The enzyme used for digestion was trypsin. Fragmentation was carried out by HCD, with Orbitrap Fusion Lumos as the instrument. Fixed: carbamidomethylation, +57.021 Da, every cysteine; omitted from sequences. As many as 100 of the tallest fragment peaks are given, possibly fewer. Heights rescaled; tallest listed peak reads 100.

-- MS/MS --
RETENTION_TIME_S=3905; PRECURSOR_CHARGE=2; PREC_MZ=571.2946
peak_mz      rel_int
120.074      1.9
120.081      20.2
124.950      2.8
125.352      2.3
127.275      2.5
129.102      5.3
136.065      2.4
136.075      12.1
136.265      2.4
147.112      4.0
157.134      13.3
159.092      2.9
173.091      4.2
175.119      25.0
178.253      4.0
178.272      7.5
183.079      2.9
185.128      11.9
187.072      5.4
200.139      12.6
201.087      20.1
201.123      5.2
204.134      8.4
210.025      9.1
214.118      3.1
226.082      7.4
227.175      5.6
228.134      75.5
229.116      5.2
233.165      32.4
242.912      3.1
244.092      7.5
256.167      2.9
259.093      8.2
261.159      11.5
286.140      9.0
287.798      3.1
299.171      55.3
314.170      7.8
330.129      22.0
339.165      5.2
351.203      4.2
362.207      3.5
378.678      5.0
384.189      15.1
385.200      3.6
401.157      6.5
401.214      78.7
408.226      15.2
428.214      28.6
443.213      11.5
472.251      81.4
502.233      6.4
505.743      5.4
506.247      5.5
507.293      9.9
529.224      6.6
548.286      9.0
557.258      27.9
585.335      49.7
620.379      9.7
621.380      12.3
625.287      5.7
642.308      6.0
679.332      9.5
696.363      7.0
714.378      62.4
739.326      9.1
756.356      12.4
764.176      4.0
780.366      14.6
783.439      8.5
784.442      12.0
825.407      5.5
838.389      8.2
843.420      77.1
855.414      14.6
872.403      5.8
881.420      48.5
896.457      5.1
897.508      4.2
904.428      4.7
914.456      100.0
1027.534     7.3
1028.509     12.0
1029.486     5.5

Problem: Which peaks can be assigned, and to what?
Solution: y8 914.456, y4 472.251, y3 401.214, y7 843.420, b2 228.134, y6 714.378, b3 299.171, y5 585.335, b4 428.214, b5 557.258, y1 175.119, int(AEE) 330.129, int(AE) 201.087, y3-NH3 384.189, int(IA-CO) 157.134, a2 200.139, int(IA) 185.128, int(IAEE) 443.213, int(EE) 259.093, int(IAE) 314.170, y9 1027.534, y6-H2O 696.363, y7-H2O 825.407, int(AE-CO) 173.091

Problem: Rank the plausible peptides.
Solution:
1. [Carbamyl]-AIAEELAPER | high, 90%

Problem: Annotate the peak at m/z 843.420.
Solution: You are looking at y7 at m/z 843.420, which corresponds to the last 7 residues (EELAPER), charge 1+.

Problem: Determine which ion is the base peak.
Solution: mz=914.456; ion=y8; description=the last 8 residues (AEELAPER), charge 1+

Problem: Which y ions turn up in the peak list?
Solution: y1, y3, y4, y5, y6, y7, y8 and y9.

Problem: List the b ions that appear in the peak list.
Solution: b2, b3, b4 and b5.